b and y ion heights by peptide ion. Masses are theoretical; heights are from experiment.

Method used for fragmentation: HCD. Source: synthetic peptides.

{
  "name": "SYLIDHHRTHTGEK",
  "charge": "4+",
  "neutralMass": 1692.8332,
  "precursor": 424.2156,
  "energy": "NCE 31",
  "Mz": [147.113,251.103,276.155,286.145,322.502,333.177,364.187,368.188,406.531,414.720,434.225,444.225,481.920,483.249,551.779,571.283,609.292,665.834,672.331,722.376,828.432,965.491],
  "i": [18,28,2,1,1,9,3,25,13,8,14,32,65,39,69,4,100,67,6,9,6,9],
  "ion": ["y1","b2","y2","y5^2+","y8^3+","y3","b3","y9^3+","y10^3+","y7^2+","y4","y11^3+","y12^3+","y8^2+","y9^2+","y5","y10^2+","y11^2+","y6","y12^2+","y7","y8"]
}

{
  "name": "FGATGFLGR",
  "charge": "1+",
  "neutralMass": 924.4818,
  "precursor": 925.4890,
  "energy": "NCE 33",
  "Mz": [175.119,232.140,276.134,345.224,434.203,549.314,581.272],
  "i": [100,21,20,15,51,28,52],
  "ion": ["y1","y2","b3","y3","b5","y5","b6"]
}

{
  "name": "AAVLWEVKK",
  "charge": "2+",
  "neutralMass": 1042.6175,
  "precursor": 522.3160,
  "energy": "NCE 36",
  "Mz": [143.081,147.113,242.150,275.208,345.203,355.234,374.276,401.745,451.279,486.797,503.319,670.356,689.398,802.482,901.551,972.588],
  "i": [39,44,63,42,6,3,38,13,6,3,29,2,100,81,26,3],
  "ion": ["b2","y1","b3","y2","y5^2+","b4","y3","y6^2+","y7^2+","y8^2+","y4","b6","y5","y6","y7","y8"]
}

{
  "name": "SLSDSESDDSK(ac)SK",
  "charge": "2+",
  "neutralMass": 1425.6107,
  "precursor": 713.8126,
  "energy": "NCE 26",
  "Mz": [147.113,201.123,234.145,288.155,403.182,404.250,490.214,491.282,512.725,606.309,613.755,619.257,670.297,721.336,808.368,821.316,937.411,1024.443,1139.470,1226.502],
  "i": [3,52,12,14,9,5,6,8,8,10,36,5,7,17,61,2,23,39,28,100],
  "ion": ["y1","b2","y2","b3","b4","y3","b5","y4","y9^2+","y5","y11^2+","b6","y12^2+","y6","y7","b8","y8","y9","y10","y11"]
}

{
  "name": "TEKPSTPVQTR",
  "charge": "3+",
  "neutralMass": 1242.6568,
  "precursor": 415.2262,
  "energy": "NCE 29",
  "Mz": [175.119,231.098,276.167,300.677,351.201,359.193,371.193,404.225,443.243,456.245,503.294,543.277,600.346,644.325,788.426,885.479],
  "i": [12,15,13,60,2,3,4,100,4,4,54,5,85,19,3,7],
  "ion": ["y1","b2","y2","y5^2+","y6^2+","b3","b7^2+","y3","y8^2+","b4","y4","b5","y5","b6","y7","y8"]
}

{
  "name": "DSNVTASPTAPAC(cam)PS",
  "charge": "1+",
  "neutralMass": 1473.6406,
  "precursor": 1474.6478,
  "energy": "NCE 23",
  "Mz": [531.223,588.262,602.260,675.294,800.361,873.395,887.393,944.432,958.430,1059.478,1112.522,1272.552],
  "i": [66,3,18,14,100,4,39,65,7,9,11,29],
  "ion": ["y5","b6","y6","b7","y8","b9","y9","b10","y10","y11","b12","b13"]
}

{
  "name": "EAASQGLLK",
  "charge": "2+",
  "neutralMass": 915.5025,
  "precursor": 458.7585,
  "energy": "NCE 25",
  "Mz": [147.113,201.087,260.197,272.124,279.684,323.200,358.719,373.281,394.237,430.302,558.361,645.393,716.430,787.467],
  "i": [44,21,34,4,4,21,34,6,3,90,48,100,76,7],
  "ion": ["y1","b2","y2","b3","y5^2+","y6^2+","y7^2+","y3","y8^2+","y4","y5","y6","y7","y8"]
}